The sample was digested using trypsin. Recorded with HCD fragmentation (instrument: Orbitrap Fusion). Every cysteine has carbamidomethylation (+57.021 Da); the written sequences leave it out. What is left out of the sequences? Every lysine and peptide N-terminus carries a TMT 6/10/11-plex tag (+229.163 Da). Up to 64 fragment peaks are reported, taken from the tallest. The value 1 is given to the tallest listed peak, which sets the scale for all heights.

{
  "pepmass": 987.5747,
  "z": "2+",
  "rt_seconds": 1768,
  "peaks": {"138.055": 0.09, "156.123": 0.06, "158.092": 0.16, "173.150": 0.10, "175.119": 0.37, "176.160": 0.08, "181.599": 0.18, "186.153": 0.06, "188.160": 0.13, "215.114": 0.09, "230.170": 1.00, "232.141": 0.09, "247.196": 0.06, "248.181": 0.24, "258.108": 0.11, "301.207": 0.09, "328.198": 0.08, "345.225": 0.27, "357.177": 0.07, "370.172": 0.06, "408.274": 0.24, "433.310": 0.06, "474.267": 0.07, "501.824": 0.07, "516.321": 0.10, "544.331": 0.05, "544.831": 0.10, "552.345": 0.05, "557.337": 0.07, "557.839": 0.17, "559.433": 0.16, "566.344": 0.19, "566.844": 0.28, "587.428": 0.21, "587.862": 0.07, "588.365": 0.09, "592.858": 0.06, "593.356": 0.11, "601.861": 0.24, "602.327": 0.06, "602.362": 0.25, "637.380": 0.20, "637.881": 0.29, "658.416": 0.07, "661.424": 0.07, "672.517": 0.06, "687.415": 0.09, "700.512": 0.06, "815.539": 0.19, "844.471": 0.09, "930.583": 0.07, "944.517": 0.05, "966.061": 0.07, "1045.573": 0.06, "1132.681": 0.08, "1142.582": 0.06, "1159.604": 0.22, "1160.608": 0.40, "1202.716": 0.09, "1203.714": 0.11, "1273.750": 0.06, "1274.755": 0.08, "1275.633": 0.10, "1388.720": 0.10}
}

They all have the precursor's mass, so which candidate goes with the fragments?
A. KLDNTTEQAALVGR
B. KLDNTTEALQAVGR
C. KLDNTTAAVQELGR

Answer: C
How many b and y ions does each candidate match? 8 for A, 8 for B and 15 for C.

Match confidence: 0.99
Peak annotations: 175.119 (y(1) +R), 232.141 (y(2) +G), 345.225 (y(3) +L), 474.267 (y(4) +E), 602.327 (y(5) +Q), 944.517 (y(9)), 1045.573 (y(10) +T), 1159.604 (y(11) +N), 587.428 (b(1) +K), 700.512 (b(2) +L), 815.539 (b(3) +D), 1202.716 (b(7)), 601.861 (b(7)^2), 1273.750 (b(8) +A), 637.380 (b(8)^2), 158.092 (y(1)-NH3), 215.114 (y(2)-NH3), 328.198 (y(3)-NH3), 1142.582 (y(11)-NH3), 592.858 (b(7)-H2O^2), 559.433 (a(1)), 672.517 (a(2)), 357.177 (int VQE), 230.170 (tag ion), 602.362 (b(7)^2 isotope), 637.881 (b(8)^2 isotope), 1203.714 (b(7) isotope), 1274.755 (b(8) isotope)